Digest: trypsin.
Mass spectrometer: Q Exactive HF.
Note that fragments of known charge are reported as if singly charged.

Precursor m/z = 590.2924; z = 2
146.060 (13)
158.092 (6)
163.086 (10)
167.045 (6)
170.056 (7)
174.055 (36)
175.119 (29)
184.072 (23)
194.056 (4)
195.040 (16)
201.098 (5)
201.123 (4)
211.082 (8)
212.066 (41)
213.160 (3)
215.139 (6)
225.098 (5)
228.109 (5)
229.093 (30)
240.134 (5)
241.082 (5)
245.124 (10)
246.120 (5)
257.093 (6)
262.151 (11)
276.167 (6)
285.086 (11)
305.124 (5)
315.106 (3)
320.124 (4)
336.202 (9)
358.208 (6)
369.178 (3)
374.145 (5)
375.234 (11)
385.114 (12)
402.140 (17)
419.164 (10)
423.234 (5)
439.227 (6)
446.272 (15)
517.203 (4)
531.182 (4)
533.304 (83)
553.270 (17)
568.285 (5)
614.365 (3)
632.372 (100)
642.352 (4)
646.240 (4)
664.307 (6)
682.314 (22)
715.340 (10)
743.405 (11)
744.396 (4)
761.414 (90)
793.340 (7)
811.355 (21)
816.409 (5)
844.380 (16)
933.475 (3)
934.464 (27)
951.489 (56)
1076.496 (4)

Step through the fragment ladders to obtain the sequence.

The 2+ precursor at m/z 590.2924 corresponds to a neutral mass of 1178.570 Da.

Beginning at water plus a proton (19.018), read the y ions from the C-terminus:
y1 175.119: +156.101 = R
y2 262.151: +87.032 = S
y3 375.234: +113.083 = L/I
y4 446.272: +71.038 = A
y5 533.304: +87.032 = S
y6 632.372: +99.068 = V
y7 761.414: +129.042 = E
y8 951.489: +190.075 = W(+3.99)
Going from the last y ion to the whole peptide (MH+): 228.09 = maybe M + P, or N + N; order not shown

b series, read from the N-terminus, starting from a proton (1.007):
b2 229.093: +228.086 = maybe M + P, or N + N; order not shown
b3 419.164: +190.071 = W(+3.99)

The steps fix <228.086>W[Trp->Kynurenin]EVSALSR, where a mass stands for residues that they leave open. Read L as L or I.

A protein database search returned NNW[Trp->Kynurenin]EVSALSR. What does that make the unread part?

- NN: calculated 228.086, observed 228.086
Whole peptide: calculated 1178.568 Da, measured 1178.570.

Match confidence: probable
Peak identities: 158.092 y1-NH3; 175.119 y1; 201.098 a2; 201.123 int(LS); 211.082 b2-H2O; 212.066 b2-NH3; 229.093 b2; 245.124 y2-NH3; 262.151 y2; 305.124 int(NW[Trp->Kynurenin]); 320.124 int(W[Trp->Kynurenin]E); 358.208 y3-NH3; 375.234 y3; 402.140 b3-NH3; 419.164 b3; 446.272 y4; 531.182 b4-NH3; 533.304 y5; 614.365 y6-H2O; 632.372 y6; 743.405 y7-H2O; 761.414 y7; 933.475 y8-H2O; 934.464 y8-NH3; 951.489 y8